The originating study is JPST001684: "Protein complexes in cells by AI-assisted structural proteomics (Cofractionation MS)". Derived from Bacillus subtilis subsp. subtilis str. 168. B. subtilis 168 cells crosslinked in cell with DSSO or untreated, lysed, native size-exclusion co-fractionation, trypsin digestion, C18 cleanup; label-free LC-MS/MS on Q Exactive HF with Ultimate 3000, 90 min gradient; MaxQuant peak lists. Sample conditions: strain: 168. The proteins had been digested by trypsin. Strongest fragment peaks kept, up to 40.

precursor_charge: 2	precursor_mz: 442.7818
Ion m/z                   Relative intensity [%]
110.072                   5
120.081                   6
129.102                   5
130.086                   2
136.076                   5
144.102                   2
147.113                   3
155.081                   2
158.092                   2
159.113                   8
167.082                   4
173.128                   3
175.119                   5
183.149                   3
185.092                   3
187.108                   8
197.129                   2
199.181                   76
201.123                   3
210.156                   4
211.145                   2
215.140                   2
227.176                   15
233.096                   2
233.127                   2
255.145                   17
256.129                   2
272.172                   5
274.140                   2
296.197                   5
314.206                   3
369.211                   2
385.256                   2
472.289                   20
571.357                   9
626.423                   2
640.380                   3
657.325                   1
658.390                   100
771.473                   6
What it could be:
* LISVSLPR (0.99)
Modifications: none
Elemental formula: C40H73N11O11
Monoisotopic mass: 883.5491 Da
Precursor error: -0.1 ppm
Matched intensity: 85%
Bonds covered: 7 of 7
Protein match: Large ribosomal subunit protein uL5 (rplE, P12877)
Position in protein: 103-110
Neutral mass: 883.549 Da
Residues the ladder does not order: none
Fragment ions: y6 (658.390) | a2 (199.181) | y4 (472.289) | y2-NH3 (255.145) | b2 (227.176) | y5 (571.357) | internal-SV (187.108) | internal-SV-CO (159.113) | y7 (771.473) | y2 (272.172) | b3-H2O (296.197) | y1 (175.119) | y6-H2O (640.380) | internal-IS (201.123) | internal-IS-CO (173.128) | b3 (314.206) | internal-LP-CO (183.149) | internal-SVS (274.140) | y3 (385.256) | internal-SVS-H2O (256.129) | internal-LP (211.145) | y1-NH3 (158.092)